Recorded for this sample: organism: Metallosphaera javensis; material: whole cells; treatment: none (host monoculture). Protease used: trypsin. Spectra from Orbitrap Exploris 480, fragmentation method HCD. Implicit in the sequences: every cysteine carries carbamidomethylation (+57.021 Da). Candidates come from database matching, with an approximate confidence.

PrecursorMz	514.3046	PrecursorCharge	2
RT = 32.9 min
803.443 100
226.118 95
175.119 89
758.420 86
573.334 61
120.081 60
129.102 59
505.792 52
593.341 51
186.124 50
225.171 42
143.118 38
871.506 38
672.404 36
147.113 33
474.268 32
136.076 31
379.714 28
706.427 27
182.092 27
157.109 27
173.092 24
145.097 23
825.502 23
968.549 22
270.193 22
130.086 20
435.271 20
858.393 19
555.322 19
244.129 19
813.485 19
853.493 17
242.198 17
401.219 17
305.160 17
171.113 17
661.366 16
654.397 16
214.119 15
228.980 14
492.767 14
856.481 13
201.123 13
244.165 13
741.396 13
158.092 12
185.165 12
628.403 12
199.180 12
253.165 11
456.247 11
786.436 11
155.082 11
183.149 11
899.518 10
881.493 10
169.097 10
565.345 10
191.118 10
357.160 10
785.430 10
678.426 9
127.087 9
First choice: RLPPEIFR - near certain, 99%
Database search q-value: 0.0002
Precursor neutral mass: 1026.595 Da
Residues whose order the peaks leave open: P4-E5
Fragment ions:
803.443 100 ?
226.118 95 ?
175.119 89 y1
758.420 86 y6
573.334 61 ?
120.081 60 imm F
129.102 59 ?
505.792 52 precursor-NH3^2
593.341 51 b5
186.124 50 ?
225.171 42 ?
143.118 38 ?
871.506 38 y7
672.404 36 ?
147.113 33 ?
474.268 32 ?
136.076 31 ?
379.714 28 y6^2
706.427 27 b6
182.092 27 ?
157.109 27 y1-H2O
173.092 24 ?
145.097 23 ?
825.502 23 a7
968.549 22 ?
270.193 22 b2
130.086 20 ?
435.271 20 y3
858.393 19 ?
555.322 19 ?
244.129 19 ?
813.485 19 ?
853.493 17 b7
242.198 17 a2
401.219 17 ?
305.160 17 y2-NH3
171.113 17 ?
661.366 16 y5
654.397 16 ?
214.119 15 ?
228.980 14 ?
492.767 14 ?
856.481 13 ?
201.123 13 ?
244.165 13 ?
741.396 13 y6-NH3
158.092 12 y1-NH3
185.165 12 ?
628.403 12 ?
199.180 12 ?
253.165 11 b2-NH3
456.247 11 ?
786.436 11 ?
155.082 11 ?
183.149 11 ?
899.518 10 ?
881.493 10 ?
169.097 10 ?
565.345 10 a5
191.118 10 ?
357.160 10 ?
785.430 10 ?
678.426 9 a6
127.087 9 ?